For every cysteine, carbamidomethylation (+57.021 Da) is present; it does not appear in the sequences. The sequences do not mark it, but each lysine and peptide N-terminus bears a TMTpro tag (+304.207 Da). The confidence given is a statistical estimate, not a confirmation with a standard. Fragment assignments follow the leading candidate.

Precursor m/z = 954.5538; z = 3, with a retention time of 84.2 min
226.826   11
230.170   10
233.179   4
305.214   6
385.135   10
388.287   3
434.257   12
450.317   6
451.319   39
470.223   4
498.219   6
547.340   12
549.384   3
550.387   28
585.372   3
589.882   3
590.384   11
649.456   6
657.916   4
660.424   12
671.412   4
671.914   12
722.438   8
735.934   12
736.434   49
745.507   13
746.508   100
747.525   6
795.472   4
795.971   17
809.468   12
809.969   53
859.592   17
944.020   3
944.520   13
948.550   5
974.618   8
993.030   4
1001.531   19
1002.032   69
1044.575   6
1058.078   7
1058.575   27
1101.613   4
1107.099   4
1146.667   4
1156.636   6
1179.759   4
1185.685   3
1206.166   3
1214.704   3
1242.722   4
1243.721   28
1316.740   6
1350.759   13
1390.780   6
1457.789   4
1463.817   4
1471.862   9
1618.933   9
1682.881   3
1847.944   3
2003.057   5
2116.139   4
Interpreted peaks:
y4 746.508
b12++ 1002.032
b8++ 809.969
b7++ 736.434
y1 451.319
y9 1243.721
y2 550.387
b13++ 1058.575
y5 859.592
b11++ 944.520
b3 660.424
b6++ 671.914
b2 547.340
b1 434.257
b5++ 590.384
internal PGDD 385.135
b8 1618.933
b7 1471.862
y6 974.618
y10 1390.780
b15++ 1156.636
whole tag 305.214
internal PGDDI 498.219
y3 649.456
precursor-H2O+++ 948.550
b12 2003.057
y14++ 1101.613
y8 1146.667
b5 1179.759
b12-H2O++ 993.030
b14++ 1107.099
b13 2116.139
b16++ 1206.166
y16++ 1214.704
y12 1682.881
Interpretation: ELLSKYEFPGDDIPVVK (prob. 0.99)
Mods: only the fixed ones
Calculated monoisotopic mass: 2860.6408 Da
Protein match: Elongation factor Tu (tuf, Q6MJ00)
Taxon: Bdellovibrio bacteriovorus
Observed mass: 2860.640 Da
Stretches of unproven order: S4-K5, G10-D11

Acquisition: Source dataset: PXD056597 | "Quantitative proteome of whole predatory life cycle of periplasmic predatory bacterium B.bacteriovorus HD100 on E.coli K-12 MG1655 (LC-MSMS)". Taxonomy: Bdellovibrio bacteriovorus HD100. Recorded for this sample: strain: HD100 and K-12 MG1655; material: cell pellet; genotype: wild type; medium: Ca/HEPES buffer. Proteins were cut into peptides with trypsin. The peptides were measured on Orbitrap Fusion Lumos.